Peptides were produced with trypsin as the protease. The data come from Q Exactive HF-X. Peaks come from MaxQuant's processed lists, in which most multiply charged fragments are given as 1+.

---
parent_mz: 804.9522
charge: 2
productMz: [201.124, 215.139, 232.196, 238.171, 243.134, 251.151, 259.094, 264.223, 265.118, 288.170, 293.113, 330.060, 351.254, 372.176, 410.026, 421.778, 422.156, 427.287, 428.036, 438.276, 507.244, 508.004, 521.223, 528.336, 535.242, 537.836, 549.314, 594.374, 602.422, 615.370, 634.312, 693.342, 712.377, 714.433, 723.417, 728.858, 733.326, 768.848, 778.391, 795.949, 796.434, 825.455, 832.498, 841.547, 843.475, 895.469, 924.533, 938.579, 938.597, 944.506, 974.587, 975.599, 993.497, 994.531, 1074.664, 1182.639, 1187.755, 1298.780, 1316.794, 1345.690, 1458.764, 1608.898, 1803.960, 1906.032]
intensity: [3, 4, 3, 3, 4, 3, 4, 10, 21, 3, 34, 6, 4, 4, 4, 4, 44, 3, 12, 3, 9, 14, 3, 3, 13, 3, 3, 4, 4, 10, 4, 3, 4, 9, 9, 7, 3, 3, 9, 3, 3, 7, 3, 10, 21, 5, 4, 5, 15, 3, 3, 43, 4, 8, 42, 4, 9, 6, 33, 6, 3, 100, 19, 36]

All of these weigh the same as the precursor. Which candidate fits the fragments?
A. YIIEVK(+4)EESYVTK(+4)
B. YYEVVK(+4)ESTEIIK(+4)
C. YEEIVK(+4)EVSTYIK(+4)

It's C: YEEIVK(+4)EVSTYIK(+4).

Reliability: very high, 99%
Identified fragments:
m/z 215.139: internal EI-28
m/z 232.196: internal VK(+4)
m/z 243.134: internal EI
m/z 259.094: internal EE
m/z 264.223: y2
m/z 265.118: a2
m/z 293.113: b2
m/z 372.176: internal EEI
m/z 422.156: b3
m/z 427.287: y3
m/z 507.244: a4
m/z 528.336: y4
m/z 535.242: b4
m/z 537.836: y9^2
m/z 594.374: y10^2
m/z 615.370: y5
m/z 634.312: b5
m/z 714.433: y6
m/z 723.417: y12^2
m/z 795.949: precursor-18^2
m/z 796.434: precursor-17^2
m/z 825.455: y7-18
m/z 843.475: y7
m/z 895.469: b7
m/z 975.599: y8
m/z 994.531: b8
m/z 1074.664: y9
m/z 1182.639: b10
m/z 1187.755: y10
m/z 1298.780: y11-18
m/z 1316.794: y11
m/z 1345.690: b11
m/z 1458.764: b12
m/z 1608.898: precursor